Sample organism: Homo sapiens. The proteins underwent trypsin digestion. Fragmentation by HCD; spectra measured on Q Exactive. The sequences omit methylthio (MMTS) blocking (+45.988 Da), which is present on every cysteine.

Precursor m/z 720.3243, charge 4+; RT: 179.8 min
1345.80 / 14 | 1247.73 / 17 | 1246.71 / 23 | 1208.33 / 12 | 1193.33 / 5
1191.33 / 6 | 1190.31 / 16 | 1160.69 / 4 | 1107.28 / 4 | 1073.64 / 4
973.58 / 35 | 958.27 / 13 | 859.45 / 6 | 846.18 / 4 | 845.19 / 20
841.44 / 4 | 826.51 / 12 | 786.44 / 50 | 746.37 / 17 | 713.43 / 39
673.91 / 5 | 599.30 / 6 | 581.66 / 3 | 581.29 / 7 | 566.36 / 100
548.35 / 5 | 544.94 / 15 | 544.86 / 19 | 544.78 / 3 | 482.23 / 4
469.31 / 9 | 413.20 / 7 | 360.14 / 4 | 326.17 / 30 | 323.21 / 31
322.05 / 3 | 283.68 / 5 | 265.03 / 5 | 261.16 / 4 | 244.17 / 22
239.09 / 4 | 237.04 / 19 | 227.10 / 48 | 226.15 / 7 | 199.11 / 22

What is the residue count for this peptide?
It contains 25 residues.

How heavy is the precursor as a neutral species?
The expression (m/z − 1.00728) × 4 evaluates to 2877.268 Da.

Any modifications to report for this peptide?
No, there is none to report.

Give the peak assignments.
244.17: y2 +PK
469.31: y4 +PK
566.36: y5 +P
283.68: y5++
713.43: y6 +F
826.51: y7 +I
973.58: y8 +F
1246.71: y11 +SSV
1345.80: y12 +V
786.44: y14++ +PE
265.03: b2 +DC
322.05: b3 +G
845.19: b7
958.27: b8 +I
1107.28: b9 +C
1208.33: b10 +T
226.15: y2-H2O
1190.31: b10-H2O
237.04: a2
199.11: int. PE-CO
227.10: int. PE
261.16: int. FI
323.21: int. PPK
326.17: int. VPE
360.14: int. PCI
413.20: int. PEVS
599.30: int. PEVSSV

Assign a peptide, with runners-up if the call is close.
DCGCKPCICTVPEVSSVFIFPPKPK
Match confidence: near certain

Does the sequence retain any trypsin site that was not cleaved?
None were missed.

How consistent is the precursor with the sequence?
Theoretical m/z = 720.3222, thus error = +2.9 ppm.